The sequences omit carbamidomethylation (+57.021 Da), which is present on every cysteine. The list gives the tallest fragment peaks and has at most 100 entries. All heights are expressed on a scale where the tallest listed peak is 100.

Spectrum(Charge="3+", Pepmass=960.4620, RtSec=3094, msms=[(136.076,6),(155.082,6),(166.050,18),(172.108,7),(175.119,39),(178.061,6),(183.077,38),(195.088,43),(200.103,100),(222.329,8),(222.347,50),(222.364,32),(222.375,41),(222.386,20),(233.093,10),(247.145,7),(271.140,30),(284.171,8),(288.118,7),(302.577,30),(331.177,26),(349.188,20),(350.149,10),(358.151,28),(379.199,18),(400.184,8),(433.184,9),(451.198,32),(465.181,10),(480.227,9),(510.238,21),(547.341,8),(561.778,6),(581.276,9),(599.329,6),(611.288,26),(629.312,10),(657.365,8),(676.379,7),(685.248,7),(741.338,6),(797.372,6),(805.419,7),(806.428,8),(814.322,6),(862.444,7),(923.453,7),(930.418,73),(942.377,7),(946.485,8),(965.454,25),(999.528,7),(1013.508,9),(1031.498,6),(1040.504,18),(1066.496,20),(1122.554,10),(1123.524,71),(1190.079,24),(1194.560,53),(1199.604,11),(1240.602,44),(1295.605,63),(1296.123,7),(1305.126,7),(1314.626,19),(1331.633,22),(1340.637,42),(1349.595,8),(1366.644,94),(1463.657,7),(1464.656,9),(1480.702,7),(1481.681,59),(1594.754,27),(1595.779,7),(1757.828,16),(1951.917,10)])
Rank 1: AQAETGEIKGHYLN(deam)ATAGTCEEMIKR (confident, 99%)
Formula: C120H195N35O43S2
Theoretical neutral mass: 2878.3589 Da
Cleavages seen: 19 of 25
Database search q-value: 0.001
Stretches of unproven order: A1-Q2, G6-I8, G10-H11, M23-K25
Peak assignments: immonium Y = 136.076, a2 = 172.108, y1 = 175.119, b2-NH3 = 183.077, internal GH = 195.088, b2 = 200.103, b3 = 271.140, internal ETG = 288.118, internal GHY = 358.151, b4 = 400.184, y4 = 547.341, b11 2+ = 561.778, y5 = 676.379, y13 2+ = 741.338, y6 = 805.419, y7 = 965.454, y18-H2O 2+ = 1031.498, y18 2+ = 1040.504, y8 = 1066.496, b11 = 1122.554, y9 = 1123.524, y21 2+ = 1190.079, y10 = 1194.560, y22 2+ = 1240.602, y11 = 1295.605, y23-H2O 2+ = 1296.123, y23 2+ = 1305.126, y24-H2O 2+ = 1331.633, y24 2+ = 1340.637, y12 = 1366.644, y13-H2O = 1463.657, y13-NH3 = 1464.656, y13 = 1481.681, y14 = 1594.754, y15 = 1757.828, y17 = 1951.917

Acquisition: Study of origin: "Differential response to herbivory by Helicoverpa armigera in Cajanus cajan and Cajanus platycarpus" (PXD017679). The sample is from Cajanus cajan. Recorded for this sample: material: leaf. Digestion was done with trypsin. MS used: Q Exactive HF.